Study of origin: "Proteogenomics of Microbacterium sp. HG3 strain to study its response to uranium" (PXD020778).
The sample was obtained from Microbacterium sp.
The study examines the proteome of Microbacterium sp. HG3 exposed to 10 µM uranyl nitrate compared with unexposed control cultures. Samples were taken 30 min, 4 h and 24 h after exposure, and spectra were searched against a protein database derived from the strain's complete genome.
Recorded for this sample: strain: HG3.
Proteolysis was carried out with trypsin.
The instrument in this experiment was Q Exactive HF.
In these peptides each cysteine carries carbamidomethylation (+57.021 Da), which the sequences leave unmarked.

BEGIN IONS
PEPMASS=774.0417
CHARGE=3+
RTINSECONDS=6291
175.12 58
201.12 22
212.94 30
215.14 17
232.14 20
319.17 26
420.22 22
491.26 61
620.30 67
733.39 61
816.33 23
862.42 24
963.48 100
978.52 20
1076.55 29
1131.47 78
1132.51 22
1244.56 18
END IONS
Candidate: HSW(+3.99)GNTELSDLLTELEATSGR
Posterior probability: 0.80
Other possibilities: nothing close
Neutral mass: 2319.103 Da
Peak identities: 175.12 = y_1 | 201.12 = int(LS) | 215.14 = int(LT) | 232.14 = y_2 | 319.17 = y_3 | 420.22 = y_4 | 491.26 = y_5 | 620.30 = y_6 | 733.39 = y_7 | 816.33 = b_7 | 862.42 = y_8 | 963.48 = y_9 | 1076.55 = y_10 | 1131.47 = b_10 | 1244.56 = b_11